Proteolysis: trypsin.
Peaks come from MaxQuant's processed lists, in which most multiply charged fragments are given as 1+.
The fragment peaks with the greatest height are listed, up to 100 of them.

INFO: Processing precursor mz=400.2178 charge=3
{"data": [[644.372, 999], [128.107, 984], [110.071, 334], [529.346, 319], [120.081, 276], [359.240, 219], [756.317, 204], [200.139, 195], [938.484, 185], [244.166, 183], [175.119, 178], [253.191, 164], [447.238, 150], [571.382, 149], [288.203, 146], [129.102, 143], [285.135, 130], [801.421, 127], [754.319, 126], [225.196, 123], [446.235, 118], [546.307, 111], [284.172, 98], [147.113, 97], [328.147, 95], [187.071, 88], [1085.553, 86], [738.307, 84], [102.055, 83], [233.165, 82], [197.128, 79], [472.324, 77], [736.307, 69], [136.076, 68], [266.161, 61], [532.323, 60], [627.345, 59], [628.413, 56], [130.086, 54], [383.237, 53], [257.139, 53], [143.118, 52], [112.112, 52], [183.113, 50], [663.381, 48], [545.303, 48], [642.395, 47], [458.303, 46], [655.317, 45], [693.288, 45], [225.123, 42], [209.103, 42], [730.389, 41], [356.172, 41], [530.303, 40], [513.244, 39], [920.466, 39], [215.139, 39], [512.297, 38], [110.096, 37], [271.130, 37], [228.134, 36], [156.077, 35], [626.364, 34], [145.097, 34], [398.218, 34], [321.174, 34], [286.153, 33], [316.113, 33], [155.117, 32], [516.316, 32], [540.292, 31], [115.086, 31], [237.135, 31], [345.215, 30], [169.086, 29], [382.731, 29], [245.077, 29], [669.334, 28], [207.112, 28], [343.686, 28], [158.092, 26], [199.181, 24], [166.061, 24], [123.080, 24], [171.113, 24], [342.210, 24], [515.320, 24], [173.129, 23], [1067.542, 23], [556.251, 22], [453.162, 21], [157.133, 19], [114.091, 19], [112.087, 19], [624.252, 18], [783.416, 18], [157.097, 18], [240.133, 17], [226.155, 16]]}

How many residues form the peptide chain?
It contains 10 residues.

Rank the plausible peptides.
1. LFHAAEFVHK - high

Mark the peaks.
147.113: y1 | 284.172: y2 | 383.237: y3 | 530.303: y4 | 730.389: y6 | 801.421: y7 | 938.484: y8 | 1085.553: y9 | 398.218: b3 | 540.292: b5 | 669.334: b6 | 129.102: y1-H2O | 130.086: y1-NH3 | 266.161: y2-H2O | 512.297: y4-H2O | 321.174: y5-H2O++ | 783.416: y7-H2O | 920.466: y8-H2O | 1067.542: y9-H2O | 233.165: a2 | 102.055: imm E | 110.071: imm H | 120.081: imm F